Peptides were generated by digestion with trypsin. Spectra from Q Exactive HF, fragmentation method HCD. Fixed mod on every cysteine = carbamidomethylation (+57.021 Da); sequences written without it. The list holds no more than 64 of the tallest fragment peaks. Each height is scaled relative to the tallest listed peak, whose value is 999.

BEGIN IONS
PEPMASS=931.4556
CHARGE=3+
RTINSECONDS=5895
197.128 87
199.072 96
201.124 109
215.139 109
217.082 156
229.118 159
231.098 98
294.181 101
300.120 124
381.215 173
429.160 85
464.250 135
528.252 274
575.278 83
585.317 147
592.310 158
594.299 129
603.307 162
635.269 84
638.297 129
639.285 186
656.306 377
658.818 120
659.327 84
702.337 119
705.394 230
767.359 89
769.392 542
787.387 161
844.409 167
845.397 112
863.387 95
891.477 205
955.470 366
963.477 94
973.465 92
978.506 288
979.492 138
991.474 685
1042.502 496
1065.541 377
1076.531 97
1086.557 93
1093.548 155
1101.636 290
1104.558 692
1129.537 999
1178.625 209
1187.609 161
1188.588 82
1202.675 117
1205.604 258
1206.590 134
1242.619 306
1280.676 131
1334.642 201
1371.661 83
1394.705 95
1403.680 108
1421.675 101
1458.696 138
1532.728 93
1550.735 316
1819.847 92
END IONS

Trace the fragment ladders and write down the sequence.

Neutral mass 2791.345 Da (precursor m/z 931.4556, 3+).

Stepping through the y ions from the C-terminus, beginning from water plus a proton (19.018):
y2 294.181: +275.163 = possibly F + K (order not shown)
y3 381.215: +87.034 = S
y4 528.252: +147.037 = M(+15.99)
y5 656.306: +128.054 = Q
y6 769.392: +113.086 = L/I
y7 955.470: +186.078 = W
y8 1042.502: +87.032 = S
y9 1129.537: +87.035 = S
y10 1242.619: +113.082 = L/I
y11 1371.661: +129.042 = E
y12 1458.696: +87.035 = S
From the final y ion to the full peptide (MH+): 1333.66 = a gap of unknown composition

The b series goes from the N-terminus, and its starting value is a proton (1.007):
b(n) 787.387: +786.380 = a gap of unknown composition
b(n) 844.409: +57.022 = G
b(n) 991.474: +147.065 = F
b(n) 1104.558: +113.084 = L/I
b(n) 1205.604: +101.046 = T
b(n) 1334.642: +129.038 = E
b(n) 1421.675: +87.033 = S
b(n) 1550.735: +129.060 = E

That gives [786.380]GFLTESELSSWLQM[+15.9949]S[275.163]; these steps do not settle the rest. Read L as L or I.

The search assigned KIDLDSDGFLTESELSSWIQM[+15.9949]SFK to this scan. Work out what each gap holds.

KIDLDSD weighs 786.376, for the gap of 786.380.
FK weighs 275.163, for the gap of 275.163.
Whole peptide: calculated 2791.326 Da, measured 2791.345.

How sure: 0.99
Assigned peaks:
internal LT-H2O	197.13
internal ES-H2O	199.07
internal LS	201.12
internal LT	215.14
internal ES	217.08
internal ID	229.12
internal TE	231.10
y2	294.18
y3	381.22
y4-CH4SO	464.25
y4	528.25
y5-CH4SO	592.31
b11-H2O(2+)	594.30
b11(2+)	603.31
y5-H2O	638.30
y5-NH3	639.29
y5	656.31
b12-H2O(2+)	658.82
b13-H2O(2+)	702.34
y6-CH4SO	705.39
b14-NH3(2+)	767.36
y6	769.39
b7	787.39
b8	844.41
y7-CH4SO	891.48
y7	955.47
a9	963.48
b9-H2O	973.47
y8-CH4SO	978.51
b9	991.47
y8	1042.50
y9-CH4SO	1065.54
b10-H2O	1086.56
b10	1104.56
y9	1129.54
y10-CH4SO	1178.63
b11-H2O	1187.61
b11-NH3	1188.59
b11	1205.60
y10	1242.62
b12	1334.64
y11	1371.66
y12-CH4SO	1394.71
b13-H2O	1403.68
b13	1421.68
y12	1458.70
b14-H2O	1532.73
b14	1550.74
b17-H2O	1819.85